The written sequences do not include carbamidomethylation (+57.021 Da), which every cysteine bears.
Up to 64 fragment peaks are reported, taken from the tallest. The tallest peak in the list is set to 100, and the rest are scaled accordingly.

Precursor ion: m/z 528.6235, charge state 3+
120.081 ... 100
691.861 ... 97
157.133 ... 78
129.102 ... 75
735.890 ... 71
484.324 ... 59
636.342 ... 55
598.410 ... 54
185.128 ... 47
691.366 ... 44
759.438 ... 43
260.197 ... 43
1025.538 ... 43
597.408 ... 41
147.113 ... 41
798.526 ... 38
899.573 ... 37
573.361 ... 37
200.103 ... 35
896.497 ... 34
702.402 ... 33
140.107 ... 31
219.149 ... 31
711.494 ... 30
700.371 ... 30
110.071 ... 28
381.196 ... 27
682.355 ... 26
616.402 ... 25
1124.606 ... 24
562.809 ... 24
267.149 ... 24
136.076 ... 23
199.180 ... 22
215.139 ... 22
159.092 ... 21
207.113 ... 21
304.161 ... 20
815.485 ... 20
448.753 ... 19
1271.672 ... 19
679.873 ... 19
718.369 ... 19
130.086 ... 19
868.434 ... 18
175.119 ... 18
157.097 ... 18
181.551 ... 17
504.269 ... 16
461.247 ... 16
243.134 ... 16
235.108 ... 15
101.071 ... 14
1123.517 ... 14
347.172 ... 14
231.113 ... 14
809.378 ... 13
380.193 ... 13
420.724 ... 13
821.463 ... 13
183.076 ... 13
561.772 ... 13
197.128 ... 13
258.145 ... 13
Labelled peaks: y(1) (147.113); y(2) (260.197); y(4) (573.361); y(5) (759.438); y(6) (896.497); y(6)^2+ (448.753); y(7) (1025.538); y(8) (1124.606); y(8)^2+ (562.809); y(9) (1271.672); y(9)^2+ (636.342); y(10)^2+ (700.371); y(11)^2+ (735.890); b(2) (185.128); y(1)-18 (129.102); y(1)-17 (130.086); y(7)-18^2+ (504.269); y(10)-18^2+ (691.366); y(10)-17^2+ (691.861); a(2) (157.133); int. AQ (200.103); int. EL-28 (215.139); int. EL (243.134); int. AQF (347.172); immonium Q (101.071); immonium H (110.071); immonium F (120.081); immonium W (159.092)
Match: LAQFVEHWK(prop)ELK
Chance of being right: 0.90
Lower-ranked matches: nothing close
Calculated monoisotopic mass: 1582.8508 Da
Precursor mass error: -1.3 ppm
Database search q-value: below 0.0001
Taxon: Homo sapiens
Order not shown by the fragments: K9-E10

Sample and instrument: Organisms in this study: Escherichia coli and Homo sapiens. Recorded for this sample: strain: A549; material: cells; treatment: 4% formaldehyde fixation; dose: 1 mM labeling reagent; time: 30 min labeling; medium: Ham's F-12K with 10% FBS. Protein digestion was performed with trypsin. Fragment spectra were generated by HCD and measured on Orbitrap Eclipse.